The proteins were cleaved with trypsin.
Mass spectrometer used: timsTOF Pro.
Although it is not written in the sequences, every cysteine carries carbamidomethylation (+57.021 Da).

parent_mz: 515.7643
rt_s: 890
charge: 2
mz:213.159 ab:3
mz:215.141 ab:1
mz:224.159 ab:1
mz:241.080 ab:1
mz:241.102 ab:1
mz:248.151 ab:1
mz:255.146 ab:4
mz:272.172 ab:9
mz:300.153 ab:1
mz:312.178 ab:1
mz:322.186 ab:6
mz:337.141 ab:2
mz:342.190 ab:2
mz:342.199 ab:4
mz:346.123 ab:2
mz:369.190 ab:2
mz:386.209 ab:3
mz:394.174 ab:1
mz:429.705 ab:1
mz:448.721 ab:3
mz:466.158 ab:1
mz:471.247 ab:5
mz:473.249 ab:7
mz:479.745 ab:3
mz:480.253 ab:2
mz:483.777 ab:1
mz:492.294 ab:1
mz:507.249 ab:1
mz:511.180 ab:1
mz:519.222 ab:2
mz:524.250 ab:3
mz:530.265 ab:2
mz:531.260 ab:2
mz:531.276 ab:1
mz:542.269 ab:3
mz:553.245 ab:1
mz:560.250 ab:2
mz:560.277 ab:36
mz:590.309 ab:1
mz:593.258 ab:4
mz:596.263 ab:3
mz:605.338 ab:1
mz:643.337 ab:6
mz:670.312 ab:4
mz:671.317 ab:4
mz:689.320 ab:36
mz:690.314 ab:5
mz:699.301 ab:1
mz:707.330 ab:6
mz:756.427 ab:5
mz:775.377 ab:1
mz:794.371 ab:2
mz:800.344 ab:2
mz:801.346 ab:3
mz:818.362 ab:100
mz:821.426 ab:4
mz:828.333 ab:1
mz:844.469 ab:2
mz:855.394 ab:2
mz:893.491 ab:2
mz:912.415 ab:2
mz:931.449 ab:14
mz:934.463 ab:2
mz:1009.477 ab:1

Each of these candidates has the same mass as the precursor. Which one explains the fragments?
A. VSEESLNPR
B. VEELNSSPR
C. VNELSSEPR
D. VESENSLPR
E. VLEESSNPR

E, which is VLEESSNPR. The b and y ion matches total 3 for A, 4 for B, 2 for C, 2 for D and 10 for E.

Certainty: 0.99
Peak labels: {"213.16": "b2", "255.15": "y2-NH3", "272.17": "y2", "342.20": "b3", "346.12": "int(EES)", "369.19": "y3-NH3", "386.21": "y3", "471.25": "b4", "473.25": "y4", "507.25": "precursor-NH3^2", "542.27": "y5-H2O", "560.28": "y5", "671.32": "y6-H2O", "689.32": "y6", "800.34": "y7-H2O", "801.35": "y7-NH3", "818.36": "y7", "931.45": "y8"}